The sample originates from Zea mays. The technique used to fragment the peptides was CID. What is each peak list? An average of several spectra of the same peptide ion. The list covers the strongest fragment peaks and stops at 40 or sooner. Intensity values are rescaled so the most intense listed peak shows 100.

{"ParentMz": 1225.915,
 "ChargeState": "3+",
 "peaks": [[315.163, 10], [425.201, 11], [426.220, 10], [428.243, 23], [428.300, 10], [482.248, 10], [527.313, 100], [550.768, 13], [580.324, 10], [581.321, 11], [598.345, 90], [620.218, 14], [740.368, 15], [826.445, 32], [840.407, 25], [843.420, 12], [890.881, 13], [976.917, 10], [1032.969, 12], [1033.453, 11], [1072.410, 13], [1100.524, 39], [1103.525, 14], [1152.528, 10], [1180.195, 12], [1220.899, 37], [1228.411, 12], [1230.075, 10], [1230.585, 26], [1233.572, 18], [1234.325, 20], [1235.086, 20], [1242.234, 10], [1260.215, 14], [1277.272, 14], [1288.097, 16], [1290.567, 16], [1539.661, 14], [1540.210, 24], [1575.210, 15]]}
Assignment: NSLLVAPMPTASTSQILGNN[Deamidated]EC[Carbamidomethyl]FEPYTSNIYSR (confidence 45%); else NSLLVAPMPTASTSQILGN[Deamidated]NEC[Carbamidomethyl]FEPYTSNIYSR (confidence 35%); else NSLLVAPMPTASTSQ[Deamidated]ILGNNEC[Carbamidomethyl]FEPYTSNIYSR (confidence 10%)
Positional isomers that this scan does not fully resolve.
Labelled peaks, assuming the first: 315.163 is b3, 425.201 is y3, 428.243 is b4, 527.313 is b5, 550.768 is y9²⁺, 580.324 is b6-H2O, 581.321 is b6-NH3, 598.345 is b6, 826.445 is b8, 840.407 is y7, 890.881 is y14²⁺, 1032.969 is y17²⁺, 1100.524 is y9, 1539.661 is y27²⁺, 1575.210 is y28²⁺